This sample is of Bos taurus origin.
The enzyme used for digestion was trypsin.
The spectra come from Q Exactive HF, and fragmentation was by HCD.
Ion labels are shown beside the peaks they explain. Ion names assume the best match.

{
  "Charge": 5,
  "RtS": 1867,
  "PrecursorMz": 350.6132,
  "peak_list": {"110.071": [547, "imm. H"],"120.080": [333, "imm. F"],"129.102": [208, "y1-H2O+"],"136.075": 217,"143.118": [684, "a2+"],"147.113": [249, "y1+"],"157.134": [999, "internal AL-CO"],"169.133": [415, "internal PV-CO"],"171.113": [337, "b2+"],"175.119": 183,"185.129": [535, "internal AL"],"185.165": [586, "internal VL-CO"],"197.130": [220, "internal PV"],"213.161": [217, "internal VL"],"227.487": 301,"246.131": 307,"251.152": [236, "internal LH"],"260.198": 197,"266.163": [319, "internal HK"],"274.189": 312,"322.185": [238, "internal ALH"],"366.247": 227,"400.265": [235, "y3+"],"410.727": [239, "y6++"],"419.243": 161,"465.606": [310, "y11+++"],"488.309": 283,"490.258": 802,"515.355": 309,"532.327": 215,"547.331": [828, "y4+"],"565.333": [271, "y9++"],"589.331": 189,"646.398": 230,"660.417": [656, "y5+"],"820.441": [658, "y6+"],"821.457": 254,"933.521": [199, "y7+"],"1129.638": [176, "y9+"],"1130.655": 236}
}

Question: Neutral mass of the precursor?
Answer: It is 1748.030 Da, since (m/z − 1.00728) × 5 gives that value.

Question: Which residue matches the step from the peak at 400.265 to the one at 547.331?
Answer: The spacing of 147.066 matches phenylalanine (F), whose residue mass is 147.068.

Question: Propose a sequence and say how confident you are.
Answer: AVALHKPVLC[Carbamidomethyl]LFRPK
Estimated confidence: 0.99

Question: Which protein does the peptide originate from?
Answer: 2'-deoxynucleoside 5'-phosphate N-hydrolase 1 (DNPH1, E1BM28), residues 102 to 116.

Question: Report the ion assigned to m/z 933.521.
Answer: The ion at m/z 933.521 is y7+, corresponding to the last 7 residues (LCLFRPK), charge 1+.